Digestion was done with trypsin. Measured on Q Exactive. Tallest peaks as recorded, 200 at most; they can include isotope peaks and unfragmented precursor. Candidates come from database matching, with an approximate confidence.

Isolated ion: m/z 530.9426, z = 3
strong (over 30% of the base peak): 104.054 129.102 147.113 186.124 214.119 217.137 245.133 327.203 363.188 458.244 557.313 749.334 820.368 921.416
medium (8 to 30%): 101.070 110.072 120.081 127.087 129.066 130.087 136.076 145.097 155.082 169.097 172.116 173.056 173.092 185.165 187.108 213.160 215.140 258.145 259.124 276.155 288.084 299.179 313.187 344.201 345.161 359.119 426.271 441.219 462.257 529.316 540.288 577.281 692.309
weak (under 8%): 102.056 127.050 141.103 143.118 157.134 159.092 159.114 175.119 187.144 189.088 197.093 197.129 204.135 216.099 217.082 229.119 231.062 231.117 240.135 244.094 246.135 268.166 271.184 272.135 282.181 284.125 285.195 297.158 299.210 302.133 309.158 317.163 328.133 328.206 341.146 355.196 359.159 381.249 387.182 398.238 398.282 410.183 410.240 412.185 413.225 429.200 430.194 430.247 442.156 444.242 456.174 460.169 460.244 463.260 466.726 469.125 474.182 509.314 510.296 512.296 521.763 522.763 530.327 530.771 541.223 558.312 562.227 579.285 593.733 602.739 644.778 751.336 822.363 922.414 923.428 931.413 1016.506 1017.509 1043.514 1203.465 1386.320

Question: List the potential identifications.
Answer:
1. MLVNVLTAGDDVSEK, very strong, 99%

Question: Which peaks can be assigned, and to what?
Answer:
y1 147.11
y2 276.16
y3 363.19
y4 462.26
y5 577.28
y6 692.31
y7 749.33
y8 820.37
y9 921.42
b2 245.13
b3 344.20
b4 458.24
b5 557.31
y1-H2O 129.10
y1-NH3 130.09
y2-H2O 258.15
y3-H2O++ 173.09
y4-H2O 444.24
b4-NH3 441.22
b5-NH3 540.29
a2 217.14
a4 430.25
a5 529.32
int AG-CO 101.07
int AG 129.07
int VS-CO 159.11
int VS-H2O 169.10
int GD 173.06
int LV-CO 185.17
int VN-CO 186.12
int VS 187.11
int LT-CO 187.14
int SE-CO 189.09
int LT-H2O 197.13
int LV 213.16
int VN 214.12
int LT 215.14
int SE 217.08
int DD 231.06
int AGD 244.09
int DVS-H2O 284.13
int GDD 288.08
int DVS 302.13
int VNV 313.19
int LVN 327.20
int AGDD 359.12
int LVNV 426.27
imm(E) 102.06
imm(M) 104.05
b2 M+1 246.14
int LVN M+1 328.21
y4 M+1 463.26
b5 M+1 558.31
y9 M+1 922.41

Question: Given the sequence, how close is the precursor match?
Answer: Calculated m/z: 530.9396; error: +5.6 ppm.

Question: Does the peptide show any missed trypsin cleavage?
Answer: Count: 0.

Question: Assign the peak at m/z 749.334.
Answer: m/z 749.334 corresponds to y7, i.e. the last 7 residues (GDDVSEK), charge 1+.